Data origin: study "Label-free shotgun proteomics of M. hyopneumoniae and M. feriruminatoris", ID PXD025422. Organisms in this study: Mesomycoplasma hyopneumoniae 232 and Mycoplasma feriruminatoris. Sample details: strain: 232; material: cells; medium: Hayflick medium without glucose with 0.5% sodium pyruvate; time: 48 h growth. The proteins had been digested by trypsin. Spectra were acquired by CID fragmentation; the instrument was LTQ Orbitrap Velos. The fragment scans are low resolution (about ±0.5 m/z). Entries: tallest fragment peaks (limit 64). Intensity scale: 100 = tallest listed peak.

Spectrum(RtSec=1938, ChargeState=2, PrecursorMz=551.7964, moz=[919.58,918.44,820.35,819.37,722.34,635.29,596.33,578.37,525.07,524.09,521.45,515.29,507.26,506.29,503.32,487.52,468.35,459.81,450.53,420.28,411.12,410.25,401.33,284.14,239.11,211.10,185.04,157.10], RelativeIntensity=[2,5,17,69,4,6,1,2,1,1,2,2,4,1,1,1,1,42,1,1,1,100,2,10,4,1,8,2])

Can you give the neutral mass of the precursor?
The value is 1101.578 Da, the product of (m/z − 1.00728) and 2.

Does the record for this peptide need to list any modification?
No modifications to list.

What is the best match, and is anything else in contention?
AIVPSGASTGSR 99%

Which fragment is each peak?
635.29 y7+, 722.34 y8+, 819.37 y9+, 410.25 y9++, 918.44 y10+, 459.81 y10++, 185.04 b2+, 284.14 b3+, 596.33 b7+, 401.33 y9-H2O++, 820.35 y9+ M+1, 919.58 y10+ M+1

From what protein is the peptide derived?
Enolase (eno, Q601S2, Mesomycoplasma hyopneumoniae), residues 35 to 46.

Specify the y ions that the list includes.
y7, y8, y9 and y10.

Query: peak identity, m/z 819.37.
m/z 819.37: y9+, the last 9 residues (PSGASTGSR), charge 1+.

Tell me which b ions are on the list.
b2, b3 and b7.